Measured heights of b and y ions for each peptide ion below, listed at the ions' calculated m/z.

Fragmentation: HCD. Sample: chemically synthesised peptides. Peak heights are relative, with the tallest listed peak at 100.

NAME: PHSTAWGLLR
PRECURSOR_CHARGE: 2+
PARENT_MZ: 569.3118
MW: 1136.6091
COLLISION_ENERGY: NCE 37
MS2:
175.119/20 [y1]; 235.119/86 [b2]; 288.203/3 [y2]; 322.151/1 [b3]; 458.309/9 [y4]; 520.785/13 [y9^2+]; 644.388/11 [y5]; 715.425/16 [y6]; 816.473/30 [y7]; 903.505/100 [y8]
1040.564/8 [y9]

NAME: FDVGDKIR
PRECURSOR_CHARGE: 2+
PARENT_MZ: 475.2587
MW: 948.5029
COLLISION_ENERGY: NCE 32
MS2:
175.119/15 [y1]; 263.103/59 [b2]; 266.166/2 [y4^2+]; 288.203/6 [y2]; 294.677/16 [y5^2+]; 344.211/68 [y6^2+]; 362.171/2 [b3]; 401.725/28 [y7^2+]; 416.298/31 [y3]; 531.325/13 [y4]
534.219/1 [b5]; 588.346/100 [y5]; 687.415/58 [y6]; 802.442/35 [y7]

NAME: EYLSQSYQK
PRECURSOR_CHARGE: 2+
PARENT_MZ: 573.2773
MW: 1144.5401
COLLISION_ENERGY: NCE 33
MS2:
147.113/12 [y1]; 275.171/13 [y2]; 293.113/24 [b2]; 438.235/12 [y3]; 525.267/39 [y4]; 653.325/21 [y5]; 740.357/100 [y6]; 853.441/53 [y7]

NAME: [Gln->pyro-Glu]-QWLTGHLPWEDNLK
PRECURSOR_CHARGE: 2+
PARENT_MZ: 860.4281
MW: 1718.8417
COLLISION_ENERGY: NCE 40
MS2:
147.113/34 [y1]; 260.197/21 [y2]; 298.119/17 [b2]; 374.240/25 [y3]; 411.203/17 [b3]; 489.267/25 [y4]; 512.250/14 [b4]; 569.272/7 [b5]; 616.298/2 [b10^2+]; 618.309/20 [y5]
706.331/100 [b6]; 787.375/3 [b13^2+]; 804.389/13 [y6]; 819.415/42 [b7]; 901.441/71 [y7]; 916.468/4 [b8]; 1014.525/12 [y8]; 1102.547/5 [b9]; 1208.606/4 [y10]; 1309.654/2 [y11]
1346.616/4 [b11]; 1460.659/2 [b12]

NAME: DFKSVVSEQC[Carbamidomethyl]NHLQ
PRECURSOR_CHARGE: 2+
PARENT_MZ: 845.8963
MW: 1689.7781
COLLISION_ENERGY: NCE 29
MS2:
147.076/100 [y1]; 260.160/29 [y2]; 391.198/21 [b3]; 397.219/23 [y3]; 478.230/55 [b4]; 577.298/38 [b5]; 671.293/26 [y5]; 676.366/37 [b6]; 714.849/26 [y12^2+]; 716.320/20 [b12^2+]
1015.426/61 [y8]; 1114.495/71 [y9]; 1213.563/34 [y10]; 1300.595/77 [y11]

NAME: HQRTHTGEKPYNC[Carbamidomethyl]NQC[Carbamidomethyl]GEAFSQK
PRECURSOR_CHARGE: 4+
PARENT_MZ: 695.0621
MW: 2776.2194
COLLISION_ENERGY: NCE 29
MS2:
147.113/26 [y1]; 330.670/11 [b5^2+]; 362.203/42 [y3]; 474.226/16 [b8^2+]; 509.272/26 [y4]; 527.735/11 [y9^2+]; 537.248/11 [b13^3+]; 538.273/21 [b9^2+]; 575.262/37 [b14^3+]; 580.309/42 [y5]
617.948/58 [b15^3+]; 660.332/11 [b5]; 664.772/5 [y11^2+]; 668.331/32 [b11^2+]; 671.292/21 [b16^3+]; 690.299/11 [b17^3+]; 709.352/16 [y6]; 725.353/26 [b12^2+]; 733.313/16 [b18^3+]; 752.325/11 [y19^3+]
756.992/16 [b19^3+]; 766.373/95 [y7]; 805.368/16 [b13^2+]; 862.390/21 [b14^2+]; 880.727/21 [y22^3+]; 926.404/100 [y8]; 947.444/11 [b8]; 1054.462/21 [y9]; 1099.466/11 [b18^2+]; 1134.985/11 [b19^2+]
1168.505/11 [y10]

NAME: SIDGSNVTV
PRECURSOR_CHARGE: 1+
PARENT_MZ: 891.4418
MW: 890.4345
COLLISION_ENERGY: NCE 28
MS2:
201.123/13 [b2]; 219.134/12 [y2]; 316.150/10 [b3]; 318.202/3 [y3]; 373.172/9 [b4]; 432.245/3 [y4]; 460.204/9 [b5]; 574.247/39 [b6]; 576.299/2 [y6]; 673.315/100 [b7]
691.326/5 [y7]; 774.363/18 [b8]

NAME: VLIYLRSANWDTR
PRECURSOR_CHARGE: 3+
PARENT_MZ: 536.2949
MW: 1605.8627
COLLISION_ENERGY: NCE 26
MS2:
213.160/17 [b2]; 276.167/17 [y2]; 326.244/2 [b3]; 503.247/2 [y8^2+]; 559.789/8 [y9^2+]; 641.320/38 [y10^2+]; 691.316/1 [y5]; 697.862/100 [y11^2+]; 754.404/19 [y12^2+]

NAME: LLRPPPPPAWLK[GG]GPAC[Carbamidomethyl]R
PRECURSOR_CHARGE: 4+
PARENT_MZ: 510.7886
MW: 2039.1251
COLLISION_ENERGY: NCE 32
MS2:
175.119/10 [y1]; 192.142/3 [b3^2+]; 227.175/14 [b2]; 240.668/26 [b4^2+]; 289.195/90 [b5^2+]; 335.150/3 [y2]; 337.721/72 [b6^2+]; 383.277/13 [b3]; 386.247/13 [b7^2+]; 401.703/7 [y6^2+]
406.187/3 [y3]; 458.245/9 [y7^2+]; 480.329/41 [b4]; 503.239/22 [y4]; 551.285/15 [y8^2+]; 560.261/84 [y5]; 577.382/7 [b5]; 586.803/4 [y9^2+]; 635.330/74 [y10^2+]; 674.435/7 [b6]
683.856/100 [y11^2+]; 732.382/6 [y12^2+]; 802.399/53 [y6]; 915.483/26 [y7]; 939.577/4 [b9]; 1101.562/17 [y8]; 1172.599/10 [y9]; 1269.652/6 [y10]

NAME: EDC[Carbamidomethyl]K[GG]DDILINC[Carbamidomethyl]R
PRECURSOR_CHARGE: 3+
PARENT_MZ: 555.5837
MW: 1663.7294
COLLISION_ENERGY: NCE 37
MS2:
175.119/15 [y1]; 245.077/2 [b2]; 335.150/8 [y2]; 405.107/3 [b3]; 449.193/57 [y3]; 562.277/100 [y4]; 675.361/69 [y5]; 788.445/6 [y6]; 877.299/6 [b6]; 903.472/2 [y7]
990.383/3 [b7]; 1018.499/4 [y8]

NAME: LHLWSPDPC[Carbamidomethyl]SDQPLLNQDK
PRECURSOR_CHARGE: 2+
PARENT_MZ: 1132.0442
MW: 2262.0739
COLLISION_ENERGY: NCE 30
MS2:
147.113/1 [y1]; 251.150/95 [b2]; 262.140/3 [y2]; 364.234/100 [b3]; 390.198/5 [y3]; 504.241/24 [y4]; 550.314/16 [b4]; 617.325/15 [y5]; 637.346/28 [b5]; 707.835/5 [y12^2+]
813.875/5 [y14^2+]; 827.462/35 [y7]; 849.425/20 [b7]; 857.391/3 [y15^2+]; 955.521/8 [y8]; 1157.580/6 [y10]; 1308.568/7 [b11]; 1414.663/41 [y12]; 1436.626/9 [b12]; 1529.690/2 [y13]
1626.743/17 [y14]; 1713.775/8 [y15]; 1899.854/2 [y16]

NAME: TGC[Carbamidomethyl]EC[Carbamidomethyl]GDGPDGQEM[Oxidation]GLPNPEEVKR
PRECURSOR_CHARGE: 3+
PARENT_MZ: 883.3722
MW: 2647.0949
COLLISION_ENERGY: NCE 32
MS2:
159.076/3 [b2]; 175.119/10 [y1]; 303.214/5 [y2]; 319.107/11 [b3]; 379.214/8 [y6^2+]; 402.282/6 [y3]; 436.235/2 [y7^2+]; 448.150/7 [b4]; 484.762/11 [y8^2+]; 531.325/8 [y4]
608.180/3 [b5]; 660.367/3 [y5]; 665.202/2 [b6]; 707.853/1 [y12^2+]; 757.420/39 [y6]; 780.229/6 [b7]; 800.393/3 [y14^2+]; 837.250/2 [b8]; 871.463/7 [y7]; 906.433/2 [y16^2+]
934.944/7 [y17^2+]; 968.516/100 [y8]; 1020.968/2 [y19^2+]; 1049.330/2 [b10]; 1081.600/3 [y9]; 1100.984/2 [y20^2+]; 1138.621/12 [y10]; 1234.410/2 [b12]; 1285.657/3 [y11]; 1363.453/1 [b13]
1414.699/2 [y12]

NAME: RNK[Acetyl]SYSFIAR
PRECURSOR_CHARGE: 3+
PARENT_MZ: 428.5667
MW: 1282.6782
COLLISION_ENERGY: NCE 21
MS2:
175.119/4 [y1]; 180.124/2 [y3^2+]; 221.132/9 [b3^2+]; 246.156/18 [y2]; 253.658/10 [y4^2+]; 264.648/11 [b4^2+]; 271.151/3 [b2]; 297.174/10 [y5^2+]; 346.180/3 [b5^2+]; 359.240/49 [y3]
378.706/3 [y6^2+]; 389.696/21 [b6^2+]; 441.257/17 [b3]; 506.309/53 [y4]; 528.289/58 [b4]; 593.341/100 [y5]; 691.352/28 [b5]; 756.404/16 [y6]; 778.384/16 [b6]; 843.436/2 [y7]
925.453/7 [b7]